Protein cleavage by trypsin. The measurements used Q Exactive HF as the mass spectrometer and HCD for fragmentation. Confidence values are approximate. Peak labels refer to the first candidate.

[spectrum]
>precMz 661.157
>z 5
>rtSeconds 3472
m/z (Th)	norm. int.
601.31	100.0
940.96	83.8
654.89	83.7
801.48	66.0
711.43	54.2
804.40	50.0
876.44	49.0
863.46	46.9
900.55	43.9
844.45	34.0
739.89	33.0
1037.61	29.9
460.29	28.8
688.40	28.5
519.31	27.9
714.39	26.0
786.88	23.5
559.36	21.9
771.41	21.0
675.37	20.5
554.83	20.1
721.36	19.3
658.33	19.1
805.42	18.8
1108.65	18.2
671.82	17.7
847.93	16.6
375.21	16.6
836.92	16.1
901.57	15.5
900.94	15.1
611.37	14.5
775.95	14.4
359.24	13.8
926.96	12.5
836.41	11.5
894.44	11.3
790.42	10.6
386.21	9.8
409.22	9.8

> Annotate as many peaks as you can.
601.31 b5+, 940.96 b17++, 654.89 y12++, 801.48 y7+, 711.43 y13++, 876.44 b16++, 863.46 y24+++, 900.55 y8+, 844.45 y23+++, 739.89 b13++, 1037.61 y9+, 460.29 y4+, 688.40 y6+, 519.31 y9++, 714.39 b6+, 559.36 y5+, 771.41 b7+, 675.37 b12++, 554.83 y10++, 1108.65 y10+, 847.93 b15++, 375.21 b3+, 611.37 y11++, 775.95 y14++, 359.24 y3+, 386.21 b7++, 409.22 internal SLAH

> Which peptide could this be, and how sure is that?
ARFPEIGPLRPDEESGELSLAHVLEVTALR - high, 99%

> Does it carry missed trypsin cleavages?
Missed sites: 1, after R2.